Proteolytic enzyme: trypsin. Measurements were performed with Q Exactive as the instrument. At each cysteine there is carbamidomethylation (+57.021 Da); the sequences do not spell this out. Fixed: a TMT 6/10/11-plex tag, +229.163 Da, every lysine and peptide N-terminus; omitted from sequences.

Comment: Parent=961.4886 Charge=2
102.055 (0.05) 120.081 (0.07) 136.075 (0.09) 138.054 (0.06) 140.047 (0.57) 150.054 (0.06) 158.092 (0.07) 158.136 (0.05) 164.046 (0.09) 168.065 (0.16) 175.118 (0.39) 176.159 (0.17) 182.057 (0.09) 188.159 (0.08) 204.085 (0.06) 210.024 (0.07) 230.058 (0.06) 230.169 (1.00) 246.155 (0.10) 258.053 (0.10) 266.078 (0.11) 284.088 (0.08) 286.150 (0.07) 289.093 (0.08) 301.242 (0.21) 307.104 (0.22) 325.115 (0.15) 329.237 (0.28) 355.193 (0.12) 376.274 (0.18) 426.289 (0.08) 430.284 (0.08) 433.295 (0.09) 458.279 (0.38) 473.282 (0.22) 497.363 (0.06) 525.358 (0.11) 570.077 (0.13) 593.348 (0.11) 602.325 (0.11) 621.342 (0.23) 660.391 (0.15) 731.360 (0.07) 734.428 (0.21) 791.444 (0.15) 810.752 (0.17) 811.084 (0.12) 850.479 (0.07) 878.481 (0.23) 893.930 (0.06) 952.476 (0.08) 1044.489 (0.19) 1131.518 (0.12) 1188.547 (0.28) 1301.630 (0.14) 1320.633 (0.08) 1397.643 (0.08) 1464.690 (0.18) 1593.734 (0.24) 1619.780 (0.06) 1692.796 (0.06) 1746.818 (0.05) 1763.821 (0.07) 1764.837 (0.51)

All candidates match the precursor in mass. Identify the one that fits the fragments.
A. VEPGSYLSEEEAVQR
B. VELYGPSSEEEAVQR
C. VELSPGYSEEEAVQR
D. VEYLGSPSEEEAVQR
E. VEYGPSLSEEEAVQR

Answer: D

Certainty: 99%
Peak annotations:
175.118,y1
473.282,y4
602.325,y5
731.360,y6
1044.489,y9
1131.518,y10
1188.547,y11
1301.630,y12
1464.690,y13
1593.734,y14
329.237,b1
458.279,b2
621.342,b3
734.428,b4
791.444,b5
878.481,b6
1320.633,b10
1619.780,b13
158.092,y1-NH3
286.150,y2-NH3
301.242,a1
430.284,a2
593.348,a3
850.479,a6
952.476,parent-H2O^2+
102.055,immonium E
136.075,immonium Y
230.169,cleaved tag